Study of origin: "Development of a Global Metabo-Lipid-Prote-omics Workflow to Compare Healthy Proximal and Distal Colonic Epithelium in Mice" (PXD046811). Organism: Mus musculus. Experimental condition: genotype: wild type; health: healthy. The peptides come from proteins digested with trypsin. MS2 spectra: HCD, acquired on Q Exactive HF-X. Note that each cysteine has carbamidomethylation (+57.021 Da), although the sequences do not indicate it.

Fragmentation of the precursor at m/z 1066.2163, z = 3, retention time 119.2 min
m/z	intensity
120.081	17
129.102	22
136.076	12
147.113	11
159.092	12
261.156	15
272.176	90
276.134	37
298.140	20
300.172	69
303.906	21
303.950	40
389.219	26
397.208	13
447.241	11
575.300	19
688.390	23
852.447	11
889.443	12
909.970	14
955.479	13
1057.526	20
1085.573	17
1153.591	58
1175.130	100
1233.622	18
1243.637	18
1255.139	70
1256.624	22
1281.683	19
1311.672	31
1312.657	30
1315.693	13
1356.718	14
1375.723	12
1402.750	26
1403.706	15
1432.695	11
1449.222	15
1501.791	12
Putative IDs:
1. WIFQLCPATETIVENLKPNTVYEFGVK [90%]
Elemental formula: C149H226N34O42S; Calculated monoisotopic mass: 3195.6315 Da; Precursor error: -1.4 ppm; Intensity explained: 64%; Bonds covered: 8 of 26; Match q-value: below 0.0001; Source protein: ABI family member 3 binding protein (Abi3bp, A0A338P6S8); Residues: 169-195; Organism: Mus musculus; Residues the ladder does not order: W1-I2, P7-L16, P18-V26
Marked peaks: 147.113 = y1, 1153.591 = y10, 1281.683 = y11, 1175.130 = y21++, 1255.139 = y22++, 1311.672 = y23++, 1375.723 = y24++, 1449.222 = y25++, 300.172 = b2, 447.241 = b3, 575.300 = b4, 688.390 = b5, 129.102 = y1-H2O, 272.176 = a2, 276.134 = internal-FQ, 389.219 = internal-IFQ, 120.081 = immonium F, 136.076 = immonium Y, 159.092 = immonium W